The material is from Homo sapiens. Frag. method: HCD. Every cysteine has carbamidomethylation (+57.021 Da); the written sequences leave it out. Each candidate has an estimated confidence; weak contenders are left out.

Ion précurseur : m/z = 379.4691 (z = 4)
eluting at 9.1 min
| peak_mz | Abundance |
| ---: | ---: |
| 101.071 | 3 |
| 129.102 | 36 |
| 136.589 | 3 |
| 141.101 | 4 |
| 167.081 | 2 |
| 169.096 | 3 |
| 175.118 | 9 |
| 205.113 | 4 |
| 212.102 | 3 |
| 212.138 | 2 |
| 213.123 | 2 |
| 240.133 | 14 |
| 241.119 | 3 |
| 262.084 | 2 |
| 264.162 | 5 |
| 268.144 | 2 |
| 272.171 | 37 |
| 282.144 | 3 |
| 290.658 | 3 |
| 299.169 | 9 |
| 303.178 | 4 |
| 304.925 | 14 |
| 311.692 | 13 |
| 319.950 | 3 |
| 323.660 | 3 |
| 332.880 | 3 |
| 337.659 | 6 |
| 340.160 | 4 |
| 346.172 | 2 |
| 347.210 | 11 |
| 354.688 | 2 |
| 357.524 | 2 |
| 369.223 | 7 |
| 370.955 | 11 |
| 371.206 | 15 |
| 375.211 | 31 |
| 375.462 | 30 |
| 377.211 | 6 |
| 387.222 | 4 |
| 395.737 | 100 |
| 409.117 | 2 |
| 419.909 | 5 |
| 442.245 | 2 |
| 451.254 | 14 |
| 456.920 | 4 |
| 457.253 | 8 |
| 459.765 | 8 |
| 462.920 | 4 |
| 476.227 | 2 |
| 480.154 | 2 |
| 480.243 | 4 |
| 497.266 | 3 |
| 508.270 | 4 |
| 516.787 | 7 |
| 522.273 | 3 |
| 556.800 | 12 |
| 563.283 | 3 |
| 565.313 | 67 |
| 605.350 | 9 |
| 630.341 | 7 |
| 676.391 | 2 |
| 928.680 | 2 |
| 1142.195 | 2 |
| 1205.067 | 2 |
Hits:
  KEKPNQPAPRPPR, high
Mods: none; Elemental formula: C66H111N23O18; Monoisotopic mass: 1513.8477 Da; Precursor mass error: -0.3 ppm; Intensity explained: 74%; Protein: UBX domain-containing protein 6 (UBXN6, Q9BZV1); Location: 33-45; Taxon: Homo sapiens; Observed mass: 1513.847 Da; Stretches of unproven order: P9-R10
Fragment ions: 101.07 (imm Q); 136.59 (y2++); 141.10 (internal PA-CO); 169.10 (internal PA); 175.12 (y1+); 212.10 (internal PN); 240.13 (b2-H2O+); 241.12 (b2-NH3+); 264.16 (y7+++); 272.17 (y2+); 290.66 (b5-NH3++); 299.17 (b5++); 303.18 (y5-NH3++); 311.69 (y5++); 340.16 (internal PNQ); 347.21 (y6++); 354.69 (b6-NH3++); 369.22 (y3+); 375.21 (precursor-NH3++++); 375.46 (precursor-NH3++++ isotope); 377.21 (y10+++); 387.22 (y7-NH3++); 395.74 (y7++); 419.91 (y11+++); 451.25 (y8-NH3++); 459.77 (y8++); 462.92 (y12+++); 508.27 (y9-NH3++); 516.79 (y9++); 556.80 (y10-NH3++); 565.31 (y10++); 605.35 (y5-NH3+); 676.39 (y6-NH3+)